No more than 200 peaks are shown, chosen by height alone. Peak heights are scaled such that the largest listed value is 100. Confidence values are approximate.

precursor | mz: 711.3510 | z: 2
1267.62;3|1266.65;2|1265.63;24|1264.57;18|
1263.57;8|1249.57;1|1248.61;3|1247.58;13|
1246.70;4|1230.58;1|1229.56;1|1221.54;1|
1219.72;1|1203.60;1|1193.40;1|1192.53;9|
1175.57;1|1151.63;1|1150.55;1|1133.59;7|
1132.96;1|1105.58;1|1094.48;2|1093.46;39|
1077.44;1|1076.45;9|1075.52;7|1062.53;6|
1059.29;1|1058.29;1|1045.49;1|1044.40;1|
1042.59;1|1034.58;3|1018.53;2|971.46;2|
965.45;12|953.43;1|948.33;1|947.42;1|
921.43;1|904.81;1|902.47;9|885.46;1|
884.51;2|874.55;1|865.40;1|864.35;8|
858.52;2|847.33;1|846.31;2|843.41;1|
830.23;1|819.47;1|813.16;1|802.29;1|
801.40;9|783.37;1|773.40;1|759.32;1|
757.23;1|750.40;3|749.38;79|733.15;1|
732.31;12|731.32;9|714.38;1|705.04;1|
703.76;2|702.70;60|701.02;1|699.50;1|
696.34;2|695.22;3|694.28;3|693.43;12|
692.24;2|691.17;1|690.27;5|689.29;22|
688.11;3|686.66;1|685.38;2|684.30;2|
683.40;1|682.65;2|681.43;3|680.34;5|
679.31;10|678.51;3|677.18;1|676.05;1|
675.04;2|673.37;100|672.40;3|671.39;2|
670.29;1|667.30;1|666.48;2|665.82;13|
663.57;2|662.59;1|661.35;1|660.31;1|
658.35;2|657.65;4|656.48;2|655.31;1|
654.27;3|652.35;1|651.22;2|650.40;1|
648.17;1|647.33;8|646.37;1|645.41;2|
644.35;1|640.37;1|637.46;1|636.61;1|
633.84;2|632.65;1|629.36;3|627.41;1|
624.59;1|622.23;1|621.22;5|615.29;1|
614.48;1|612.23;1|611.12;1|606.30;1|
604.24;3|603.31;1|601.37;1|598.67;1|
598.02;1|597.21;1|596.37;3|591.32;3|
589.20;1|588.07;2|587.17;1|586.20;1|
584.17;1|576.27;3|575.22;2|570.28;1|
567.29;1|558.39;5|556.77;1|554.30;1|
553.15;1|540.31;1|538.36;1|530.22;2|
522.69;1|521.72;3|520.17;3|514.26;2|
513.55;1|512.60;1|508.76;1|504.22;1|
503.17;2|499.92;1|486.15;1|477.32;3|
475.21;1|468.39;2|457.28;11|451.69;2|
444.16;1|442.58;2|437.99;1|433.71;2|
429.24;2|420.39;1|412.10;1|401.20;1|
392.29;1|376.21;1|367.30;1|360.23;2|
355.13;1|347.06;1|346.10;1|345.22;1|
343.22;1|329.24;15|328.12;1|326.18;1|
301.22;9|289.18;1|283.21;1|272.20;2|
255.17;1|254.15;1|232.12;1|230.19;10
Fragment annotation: y4 (520.17), y5 (621.22), y6 (749.38), y7 (864.35), y8 (965.45), y9 (1093.46), b1 (329.24), b2 (457.28), b3 (558.39), b4 (673.37), b5 (801.40), b6 (902.47), b7 (1062.53), b8 (1133.59), b9 (1247.58), y5-NH3 (604.24), y6-H2O (731.32), y6-NH3 (732.31), y9-H2O (1075.52), y9-NH3 (1076.45), b6-H2O (884.51), a1 (301.22), a2 (429.24), a4 (645.41), p-H2O++ (702.70), y5 iso1 (622.23), y6-NH3 iso1 (733.15), y6 iso1 (750.40), b5 iso1 (802.29), y7 iso1 (865.40), y9-NH3 iso1 (1077.44), y9 iso1 (1094.48), b9 iso1 (1248.61)
Best candidate: [+229.1629]-VQTDQTC[+57.0215]ANR
Match confidence: 99%
Formula: C53[13C]4H97N18[15N]O21S; Theoretical neutral mass: 1420.6932 Da; Mass error: -4.0 ppm; Explained intensity: 57%; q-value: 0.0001; Protein: Cathepsin G (Ctsg, P17977); Protein's organism: Rattus norvegicus; Observed mass: 1420.687 Da; Order taken from the database: none

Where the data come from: This one is from Rattus norvegicus. Recorded for this sample: strain: Han Wistar (RjHan:WI); time: 12 weeks on diet; diet: CDAA and CSAA animals mixed in one TMT plex. Peptides were generated by digestion with trypsin. Spectra were recorded on Orbitrap Fusion Lumos using CID fragmentation. Low-resolution MS/MS; allow 0.5 m/z on fragment masses.